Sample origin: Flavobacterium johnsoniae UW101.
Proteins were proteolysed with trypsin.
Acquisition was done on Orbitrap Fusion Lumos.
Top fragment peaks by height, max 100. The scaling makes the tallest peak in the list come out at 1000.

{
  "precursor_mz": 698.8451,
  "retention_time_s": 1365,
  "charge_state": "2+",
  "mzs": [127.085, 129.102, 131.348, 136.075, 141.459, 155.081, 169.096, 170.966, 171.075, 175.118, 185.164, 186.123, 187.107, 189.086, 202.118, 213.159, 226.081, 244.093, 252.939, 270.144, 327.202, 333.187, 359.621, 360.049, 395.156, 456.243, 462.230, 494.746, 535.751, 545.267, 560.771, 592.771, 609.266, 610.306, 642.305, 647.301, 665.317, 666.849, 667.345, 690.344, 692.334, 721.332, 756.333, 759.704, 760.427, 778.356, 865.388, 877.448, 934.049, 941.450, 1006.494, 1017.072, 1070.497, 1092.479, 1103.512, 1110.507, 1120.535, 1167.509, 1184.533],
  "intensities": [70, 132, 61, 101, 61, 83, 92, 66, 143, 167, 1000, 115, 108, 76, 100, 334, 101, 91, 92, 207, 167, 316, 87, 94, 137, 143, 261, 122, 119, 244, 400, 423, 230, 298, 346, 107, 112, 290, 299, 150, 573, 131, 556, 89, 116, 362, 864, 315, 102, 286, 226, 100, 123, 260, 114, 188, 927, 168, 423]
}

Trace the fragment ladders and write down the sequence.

Precursor: m/z 698.8451; charge: 2+; neutral mass: 1395.676 Da.

y ions read from the C-terminal end; the starting point is water plus a proton (19.018):
y1 175.118: +156.100 = R
y3 333.187: +158.069 = a gap (could be A + S, or G + T, in either order)
y4 462.230: +129.043 = E
y5 609.266: +147.036 = M(+15.99)
y6 756.333: +147.067 = F
y7 941.450: +185.117 = K(+57.02)
y8 1070.497: +129.047 = E
y9 1184.533: +114.036 = N
Taking the last y ion from MH+ leaves 212.15 = a gap (could be L/I + V, in either order)

b series, N-terminal end first, starting from the mass of a proton (1.007):
b2 213.159: +212.152 = a gap (could be L/I + V, in either order)
b3 327.202: +114.043 = N
b4 456.243: +129.041 = E

From these steps alone: [212.152]NEK[Carbamidomethyl]FM[Oxidation]E[158.069]R.

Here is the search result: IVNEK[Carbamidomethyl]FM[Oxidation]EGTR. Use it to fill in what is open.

212.152 = IV (calculated 212.152)
158.069 = GT (calculated 158.069)
Its calculated mass is 1395.682 Da, and the precursor gives 1395.676.

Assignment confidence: high
Annotated peaks:
175.118: y1
185.164: a2
213.159: b2
327.202: b3
333.187: y3
456.243: b4
462.230: y4
535.751: y8++
545.267: y5-CH4SO
560.771: y9-CH4SO++
592.771: y9++
609.266: y5
610.306: y10-CH4SO++
642.305: y10++
666.849: precursor-CH4SO++
667.345: precursor-CH4SO++ 13C
692.334: y6-CH4SO
756.333: y6
877.448: y7-CH4SO
941.450: y7
1006.494: y8-CH4SO
1070.497: y8
1103.512: b9-H2O
1120.535: y9-CH4SO
1167.509: y9-NH3
1184.533: y9